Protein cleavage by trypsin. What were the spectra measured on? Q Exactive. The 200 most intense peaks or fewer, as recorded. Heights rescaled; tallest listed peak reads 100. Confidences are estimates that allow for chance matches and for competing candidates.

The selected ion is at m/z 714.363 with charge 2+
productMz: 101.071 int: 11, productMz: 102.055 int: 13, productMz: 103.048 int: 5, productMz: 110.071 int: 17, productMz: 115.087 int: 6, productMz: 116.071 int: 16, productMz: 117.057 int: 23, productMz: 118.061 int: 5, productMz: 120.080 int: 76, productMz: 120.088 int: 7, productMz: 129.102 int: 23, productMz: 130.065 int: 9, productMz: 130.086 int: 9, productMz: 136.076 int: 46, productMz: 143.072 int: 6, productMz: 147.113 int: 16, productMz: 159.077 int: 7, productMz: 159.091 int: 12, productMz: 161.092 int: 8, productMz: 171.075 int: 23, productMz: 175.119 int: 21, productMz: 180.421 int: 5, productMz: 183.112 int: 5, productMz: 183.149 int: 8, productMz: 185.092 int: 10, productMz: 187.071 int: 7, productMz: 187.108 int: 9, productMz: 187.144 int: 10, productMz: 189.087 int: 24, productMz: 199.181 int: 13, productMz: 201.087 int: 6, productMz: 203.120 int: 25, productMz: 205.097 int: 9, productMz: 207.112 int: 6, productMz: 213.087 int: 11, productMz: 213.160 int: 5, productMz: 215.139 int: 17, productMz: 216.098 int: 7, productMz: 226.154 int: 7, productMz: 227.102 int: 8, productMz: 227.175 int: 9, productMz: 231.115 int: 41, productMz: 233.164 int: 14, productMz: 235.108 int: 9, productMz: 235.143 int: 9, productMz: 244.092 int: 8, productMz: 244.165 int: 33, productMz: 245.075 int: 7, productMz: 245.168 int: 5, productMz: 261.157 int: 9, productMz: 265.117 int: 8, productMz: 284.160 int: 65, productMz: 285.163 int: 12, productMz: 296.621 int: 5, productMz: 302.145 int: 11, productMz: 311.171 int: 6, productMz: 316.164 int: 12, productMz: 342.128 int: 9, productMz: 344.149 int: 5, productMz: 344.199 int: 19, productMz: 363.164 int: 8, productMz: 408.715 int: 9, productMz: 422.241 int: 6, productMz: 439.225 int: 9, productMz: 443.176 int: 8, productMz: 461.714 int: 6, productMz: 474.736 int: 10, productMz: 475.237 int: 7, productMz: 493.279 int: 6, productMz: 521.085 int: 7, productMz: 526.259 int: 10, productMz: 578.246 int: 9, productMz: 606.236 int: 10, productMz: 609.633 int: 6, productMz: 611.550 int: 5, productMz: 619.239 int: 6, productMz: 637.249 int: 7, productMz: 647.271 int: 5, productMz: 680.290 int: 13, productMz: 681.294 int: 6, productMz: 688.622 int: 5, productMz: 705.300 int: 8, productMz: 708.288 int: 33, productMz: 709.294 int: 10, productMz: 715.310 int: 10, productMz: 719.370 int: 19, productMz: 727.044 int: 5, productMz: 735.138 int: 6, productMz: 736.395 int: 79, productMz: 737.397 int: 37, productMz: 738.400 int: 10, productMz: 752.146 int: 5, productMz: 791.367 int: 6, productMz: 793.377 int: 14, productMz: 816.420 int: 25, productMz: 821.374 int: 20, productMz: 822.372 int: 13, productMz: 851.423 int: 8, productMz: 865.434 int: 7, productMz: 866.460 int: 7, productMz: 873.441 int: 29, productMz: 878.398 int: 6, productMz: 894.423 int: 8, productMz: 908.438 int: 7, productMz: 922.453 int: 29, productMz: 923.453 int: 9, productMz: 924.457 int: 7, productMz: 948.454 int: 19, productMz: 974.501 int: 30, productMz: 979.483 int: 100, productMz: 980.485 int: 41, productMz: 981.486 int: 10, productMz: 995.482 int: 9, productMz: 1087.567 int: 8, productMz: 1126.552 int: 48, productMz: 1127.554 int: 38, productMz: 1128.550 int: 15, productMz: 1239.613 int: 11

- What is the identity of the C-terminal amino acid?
  Arginine, symbol R.

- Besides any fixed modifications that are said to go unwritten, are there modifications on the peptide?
  None.

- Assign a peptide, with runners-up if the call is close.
  #1 STLFGGEPLSYTR | 99%

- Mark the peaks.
  immonium E (102.06), immonium F (120.08), immonium Y (136.08), a2 (161.09), b2-H2O (171.08), y1 (175.12), b2 (189.09), int. GGE (244.09), b3-H2O (284.16), b3-H2O M+1 (285.16), y3 (439.23), y4 (526.26), y6-NH3 (719.37), y6 (736.40), y6 M+1 (737.40), y6 M+2 (738.40), y7 (865.43), y8 (922.45), y8 M+1 (923.45), y8 M+2 (924.46), y9 (979.48), y9 M+1 (980.49), y9 M+2 (981.49), y10 (1126.55), y10 M+1 (1127.55), y10 M+2 (1128.55), y11 (1239.61)

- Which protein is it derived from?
  Transferrin receptor protein 1 (TFRC, Q9GLD3), residues 10 to 22; number of other genes with the same peptide: 2.

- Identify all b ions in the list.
  b2.

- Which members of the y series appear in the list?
  y1, y3, y4, y6, y7, y8, y9, y10 and y11.